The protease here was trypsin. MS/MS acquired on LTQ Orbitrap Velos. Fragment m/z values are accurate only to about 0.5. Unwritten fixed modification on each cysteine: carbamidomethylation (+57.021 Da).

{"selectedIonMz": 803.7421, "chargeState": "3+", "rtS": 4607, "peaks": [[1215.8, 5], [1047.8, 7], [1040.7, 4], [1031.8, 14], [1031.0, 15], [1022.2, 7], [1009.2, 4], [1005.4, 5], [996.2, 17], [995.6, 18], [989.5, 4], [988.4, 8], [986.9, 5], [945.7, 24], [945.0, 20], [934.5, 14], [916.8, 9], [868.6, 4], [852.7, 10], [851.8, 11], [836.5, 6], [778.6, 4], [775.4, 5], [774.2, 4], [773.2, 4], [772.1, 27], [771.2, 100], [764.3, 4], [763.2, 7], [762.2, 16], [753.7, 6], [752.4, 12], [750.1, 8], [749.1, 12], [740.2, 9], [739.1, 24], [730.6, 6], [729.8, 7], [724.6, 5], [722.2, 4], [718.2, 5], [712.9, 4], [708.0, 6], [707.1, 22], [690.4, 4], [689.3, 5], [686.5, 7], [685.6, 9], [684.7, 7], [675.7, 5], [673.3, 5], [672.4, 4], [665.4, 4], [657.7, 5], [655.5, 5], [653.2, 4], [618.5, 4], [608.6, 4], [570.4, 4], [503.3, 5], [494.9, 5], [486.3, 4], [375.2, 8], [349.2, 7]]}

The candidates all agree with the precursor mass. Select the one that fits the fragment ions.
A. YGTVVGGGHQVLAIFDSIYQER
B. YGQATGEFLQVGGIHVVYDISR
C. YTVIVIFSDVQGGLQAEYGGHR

Choice B (YGQATGEFLQVGGIHVVYDISR). Count the b and y ions that match: 6 for A, 17 for B and 4 for C.

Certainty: 99%
Annotated peaks:
771.2,b15-H2O++
707.1,b7
945.0,y17++
995.6,y18++
1031.0,y19++
752.4,y6
851.8,y15++
916.8,y16++
988.4,y8
375.2,y3
349.2,b3
708.0,b7 iso1
689.3,b7-H2O
503.3,b5-H2O
1215.8,y11
989.5,y8 iso1
653.2,y5
778.6,y14++